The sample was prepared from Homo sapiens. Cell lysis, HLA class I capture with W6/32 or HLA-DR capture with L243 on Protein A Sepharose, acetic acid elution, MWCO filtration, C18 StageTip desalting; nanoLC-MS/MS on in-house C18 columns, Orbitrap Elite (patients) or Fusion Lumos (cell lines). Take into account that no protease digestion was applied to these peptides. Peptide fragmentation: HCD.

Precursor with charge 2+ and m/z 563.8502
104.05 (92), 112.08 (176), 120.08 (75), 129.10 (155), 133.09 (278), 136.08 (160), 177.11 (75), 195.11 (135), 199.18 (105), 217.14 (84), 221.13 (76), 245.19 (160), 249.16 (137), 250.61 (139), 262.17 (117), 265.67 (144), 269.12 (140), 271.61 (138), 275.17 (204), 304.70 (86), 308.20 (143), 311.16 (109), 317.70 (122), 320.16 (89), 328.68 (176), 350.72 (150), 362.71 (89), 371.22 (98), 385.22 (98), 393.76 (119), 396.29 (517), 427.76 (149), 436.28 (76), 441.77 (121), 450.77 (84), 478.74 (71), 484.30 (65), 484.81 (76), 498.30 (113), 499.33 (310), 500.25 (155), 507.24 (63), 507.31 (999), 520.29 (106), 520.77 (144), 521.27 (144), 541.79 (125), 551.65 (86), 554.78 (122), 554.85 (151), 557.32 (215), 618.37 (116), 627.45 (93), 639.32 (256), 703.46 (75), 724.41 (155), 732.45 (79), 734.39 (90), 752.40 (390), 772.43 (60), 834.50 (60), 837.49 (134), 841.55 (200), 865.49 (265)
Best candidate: ERVDRIILL (99%)
Modifications: none | Molecular formula: C50H91N15O14 | Calculated monoisotopic mass: 1125.6870 Da | Error: -1.0 ppm | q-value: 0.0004
Matched peaks:
| m/z | ion |
|---|---|
| 245.19 | y2 |
| 269.12 | b2-NH3 |
| 320.16 | b5-NH3^2 |
| 328.68 | b5^2 |
| 385.22 | b3 |
| 441.77 | b7^2 |
| 498.30 | b8^2 |
| 499.33 | y8^2 |
| 500.25 | b4 |
| 554.85 | prec-H2O^2 |
| 627.45 | y5 |
| 639.32 | b5-NH3 |
| 752.40 | b6-NH3 |
| 841.55 | y7 |
| 865.49 | b7-NH3 |